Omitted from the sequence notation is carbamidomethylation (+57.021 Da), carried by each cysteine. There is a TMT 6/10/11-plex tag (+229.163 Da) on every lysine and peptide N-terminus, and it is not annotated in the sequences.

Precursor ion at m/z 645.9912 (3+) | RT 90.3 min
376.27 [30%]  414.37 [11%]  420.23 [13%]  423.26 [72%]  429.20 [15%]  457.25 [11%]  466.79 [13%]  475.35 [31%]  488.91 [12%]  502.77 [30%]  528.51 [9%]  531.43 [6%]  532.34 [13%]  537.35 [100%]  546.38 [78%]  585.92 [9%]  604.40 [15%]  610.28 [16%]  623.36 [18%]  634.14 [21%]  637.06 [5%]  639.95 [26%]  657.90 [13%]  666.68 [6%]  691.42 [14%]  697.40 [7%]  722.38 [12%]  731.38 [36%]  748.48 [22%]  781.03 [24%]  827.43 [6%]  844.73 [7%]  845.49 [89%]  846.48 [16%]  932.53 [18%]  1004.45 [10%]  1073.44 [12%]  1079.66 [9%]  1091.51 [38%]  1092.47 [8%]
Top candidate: ENHSCFSPGSEVK 99%
PTMs: only the fixed ones
Theoretical neutral mass: 1934.9562 Da
Intensity explained: 91%
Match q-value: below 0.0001
Source protein: Galectin-2 (Lgals2, Q9Z144)
Location: 71-83
Species: Rattus norvegicus
Assignments:
| m/z | ion |
|---|---|
| 376.27 | y1 |
| 475.35 | y2 |
| 604.40 | y3 |
| 691.42 | y4 |
| 748.48 | y5 |
| 845.49 | y6 |
| 423.26 | y6(2+) |
| 932.53 | y7 |
| 466.79 | y7(2+) |
| 1079.66 | y8 |
| 488.91 | y11(3+) |
| 610.28 | b3 |
| 697.40 | b4 |
| 429.20 | b5(2+) |
| 1004.45 | b6 |
| 502.77 | b6(2+) |
| 1091.51 | b7 |
| 546.38 | b7(2+) |
| 623.36 | b9(2+) |
| 666.68 | b10(2+) |
| 731.38 | b11(2+) |
| 781.03 | b12(2+) |
| 827.43 | y6-18 |
| 414.37 | y6-18(2+) |
| 531.43 | y8-18(2+) |
| 1073.44 | b7-18 |
| 537.35 | b7-18(2+) |
| 585.92 | b8-18(2+) |
| 657.90 | b10-18(2+) |
| 722.38 | b11-18(2+) |
| 639.95 | parent-18(3+) |
| 846.48 | y6 M+1 |
| 1092.47 | b7 M+1 |

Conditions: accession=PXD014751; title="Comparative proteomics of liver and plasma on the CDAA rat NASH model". The biological material was derived from Rattus norvegicus. Recorded for this sample: strain: Han Wistar (RjHan:WI); time: 12 weeks on diet; diet: CDAA and CSAA animals mixed in one TMT plex. For digestion, trypsin was used. Recorded with CID fragmentation (instrument: Orbitrap Fusion Lumos). MS2 resolution: low (0.5 m/z tolerance).